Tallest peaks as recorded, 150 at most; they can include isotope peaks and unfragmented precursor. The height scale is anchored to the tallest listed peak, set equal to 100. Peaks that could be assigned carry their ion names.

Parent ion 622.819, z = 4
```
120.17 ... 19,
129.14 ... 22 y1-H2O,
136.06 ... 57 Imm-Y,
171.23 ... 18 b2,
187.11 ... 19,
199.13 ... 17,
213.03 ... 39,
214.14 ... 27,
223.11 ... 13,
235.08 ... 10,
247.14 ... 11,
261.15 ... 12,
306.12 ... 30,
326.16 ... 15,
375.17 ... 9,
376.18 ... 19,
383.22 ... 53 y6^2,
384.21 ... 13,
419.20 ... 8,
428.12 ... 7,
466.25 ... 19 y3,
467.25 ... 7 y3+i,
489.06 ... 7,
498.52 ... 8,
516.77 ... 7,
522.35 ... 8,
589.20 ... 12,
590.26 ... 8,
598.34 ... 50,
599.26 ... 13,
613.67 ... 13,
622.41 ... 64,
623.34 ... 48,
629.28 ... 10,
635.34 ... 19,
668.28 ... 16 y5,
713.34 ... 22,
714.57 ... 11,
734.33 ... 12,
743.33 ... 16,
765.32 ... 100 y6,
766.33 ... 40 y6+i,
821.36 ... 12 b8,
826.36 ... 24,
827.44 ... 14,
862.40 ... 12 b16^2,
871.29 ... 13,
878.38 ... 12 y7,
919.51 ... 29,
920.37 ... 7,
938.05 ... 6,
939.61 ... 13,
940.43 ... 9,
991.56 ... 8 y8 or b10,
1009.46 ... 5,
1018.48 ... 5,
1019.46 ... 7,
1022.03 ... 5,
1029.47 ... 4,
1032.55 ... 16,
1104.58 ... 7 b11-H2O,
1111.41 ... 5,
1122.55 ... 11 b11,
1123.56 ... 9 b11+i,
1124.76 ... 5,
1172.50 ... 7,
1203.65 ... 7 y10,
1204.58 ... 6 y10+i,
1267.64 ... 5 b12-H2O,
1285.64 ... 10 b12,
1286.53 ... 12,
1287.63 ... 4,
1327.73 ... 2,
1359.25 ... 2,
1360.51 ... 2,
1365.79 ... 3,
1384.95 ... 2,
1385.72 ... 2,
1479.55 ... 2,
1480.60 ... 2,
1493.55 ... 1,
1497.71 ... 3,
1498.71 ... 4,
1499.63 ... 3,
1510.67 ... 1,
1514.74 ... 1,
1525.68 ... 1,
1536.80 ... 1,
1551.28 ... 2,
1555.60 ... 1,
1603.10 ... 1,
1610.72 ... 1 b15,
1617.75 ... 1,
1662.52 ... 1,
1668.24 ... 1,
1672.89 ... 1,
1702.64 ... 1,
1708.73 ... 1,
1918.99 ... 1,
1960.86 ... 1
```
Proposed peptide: LGTDPTHVIGMYPDLLPSDYRK
Match confidence: 99%
PTMs: none; Theoretical neutral mass: 2487.2468 Da; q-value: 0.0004; Measured neutral mass: 2487.247 Da; Residues the ladder does not order: L1-G2, T3-V8, I9-M11, P13-L15, S18-D19, Y20-K22

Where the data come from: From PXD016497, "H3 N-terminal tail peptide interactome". In terms of species, the sample is from Xenopus laevis. The sample: material: egg extract; extract: biotinylated H3.3 N-terminal tail peptide pull-down, streptavidin beads. Digestion protease: trypsin. The peptide ions were fragmented by HCD; the mass spectrometer was Orbitrap Fusion. Expect fragment mass errors of up to 0.5 m/z.